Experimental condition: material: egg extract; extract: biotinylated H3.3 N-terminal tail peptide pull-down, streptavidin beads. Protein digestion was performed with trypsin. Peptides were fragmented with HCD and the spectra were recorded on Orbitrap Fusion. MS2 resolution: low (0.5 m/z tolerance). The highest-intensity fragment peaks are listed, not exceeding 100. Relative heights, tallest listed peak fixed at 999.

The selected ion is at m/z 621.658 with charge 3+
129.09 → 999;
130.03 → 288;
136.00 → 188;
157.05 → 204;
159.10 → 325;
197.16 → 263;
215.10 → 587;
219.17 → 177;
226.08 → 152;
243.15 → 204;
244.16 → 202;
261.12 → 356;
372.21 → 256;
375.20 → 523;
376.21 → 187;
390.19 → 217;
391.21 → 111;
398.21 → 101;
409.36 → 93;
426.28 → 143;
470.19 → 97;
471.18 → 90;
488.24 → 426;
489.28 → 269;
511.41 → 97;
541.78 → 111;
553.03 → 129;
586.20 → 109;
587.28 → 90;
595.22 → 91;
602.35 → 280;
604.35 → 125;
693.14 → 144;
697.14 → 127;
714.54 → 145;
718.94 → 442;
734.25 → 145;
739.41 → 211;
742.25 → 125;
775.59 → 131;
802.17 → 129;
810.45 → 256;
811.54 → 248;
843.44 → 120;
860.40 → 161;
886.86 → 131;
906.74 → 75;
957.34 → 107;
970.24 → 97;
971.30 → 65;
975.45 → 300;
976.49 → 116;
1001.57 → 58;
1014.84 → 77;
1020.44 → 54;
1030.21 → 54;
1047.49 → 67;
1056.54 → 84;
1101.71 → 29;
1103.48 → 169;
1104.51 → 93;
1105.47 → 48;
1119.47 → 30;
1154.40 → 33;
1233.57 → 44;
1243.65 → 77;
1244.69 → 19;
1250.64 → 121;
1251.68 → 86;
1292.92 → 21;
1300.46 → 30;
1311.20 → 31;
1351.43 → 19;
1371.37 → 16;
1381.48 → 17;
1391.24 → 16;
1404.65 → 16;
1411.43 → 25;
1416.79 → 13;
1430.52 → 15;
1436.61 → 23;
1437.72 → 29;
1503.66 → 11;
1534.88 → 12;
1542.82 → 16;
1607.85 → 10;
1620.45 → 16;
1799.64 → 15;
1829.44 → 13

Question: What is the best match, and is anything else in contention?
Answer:
- EIALWFKDEELVENK	very strong

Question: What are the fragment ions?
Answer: 129.09 = y(1)-H2O | 159.10 = W immonium | 215.10 = a(2) | 243.15 = b(2) | 261.12 = y(2) | 372.21 = y(3)-H2O | 390.19 = y(3) | 488.24 = y(8)²⁺ | 489.28 = y(4) | 595.22 = b(5)-H2O | 602.35 = y(5) | 718.94 = y(11)²⁺ | 775.59 = y(12)²⁺ | 802.17 = b(13)²⁺ or y(13)-H2O²⁺ | 843.44 = y(7)-NH3 | 860.40 = y(7) | 975.45 = y(8) | 976.49 = y(8) isotope | 1103.48 = y(9) | 1104.51 = y(9) isotope | 1243.65 = b(10)-H2O | 1244.69 = b(10)-H2O isotope | 1250.64 = y(10) | 1251.68 = y(10) isotope | 1436.61 = y(11)